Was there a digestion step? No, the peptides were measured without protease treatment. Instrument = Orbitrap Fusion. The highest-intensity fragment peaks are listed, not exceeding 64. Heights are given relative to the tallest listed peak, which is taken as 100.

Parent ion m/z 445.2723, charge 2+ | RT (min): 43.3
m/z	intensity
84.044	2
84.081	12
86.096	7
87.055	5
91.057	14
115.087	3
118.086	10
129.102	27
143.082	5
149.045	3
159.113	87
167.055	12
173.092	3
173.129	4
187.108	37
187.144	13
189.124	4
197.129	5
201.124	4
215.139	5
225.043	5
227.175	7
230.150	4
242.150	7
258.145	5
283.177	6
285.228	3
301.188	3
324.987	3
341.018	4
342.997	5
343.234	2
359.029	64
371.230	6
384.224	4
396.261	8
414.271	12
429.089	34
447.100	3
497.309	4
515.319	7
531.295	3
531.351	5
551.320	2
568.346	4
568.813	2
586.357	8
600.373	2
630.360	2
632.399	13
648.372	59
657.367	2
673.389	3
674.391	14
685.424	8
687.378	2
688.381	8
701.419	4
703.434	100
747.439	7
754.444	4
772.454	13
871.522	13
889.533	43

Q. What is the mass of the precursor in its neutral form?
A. Neutral mass: 888.530 Da; formula: (m/z − 1.00728) × 2.

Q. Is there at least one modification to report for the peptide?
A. No modifications to list.

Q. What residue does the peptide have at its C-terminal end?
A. Valine (V)

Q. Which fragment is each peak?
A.
y1 118.086
y2 189.124
y5 531.351
y6 632.399
y7 703.434
b2 187.108
b3 258.145
b6 600.373
b7 701.419
b8 772.454
y7-H2O 685.424
b8-H2O 754.444
a2 159.113
a3 230.150
parent 889.533
int. ATK-H2O 283.177
int. ATK 301.188
int. TKL 343.234
int. ATKL 414.271
imm(K-NH3) 84.081
imm(L/I) 86.096

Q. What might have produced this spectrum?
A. {"SVATKLTAV": "confident, 99%"}

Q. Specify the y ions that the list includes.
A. y1, y2, y5, y6 and y7.

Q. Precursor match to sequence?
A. Compared with the calculated m/z (445.2713), the error amounts to +2.3 ppm.

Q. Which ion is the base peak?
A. At m/z 703.434: y7, corresponding to the last 7 residues (ATKLTAV), charge 1+.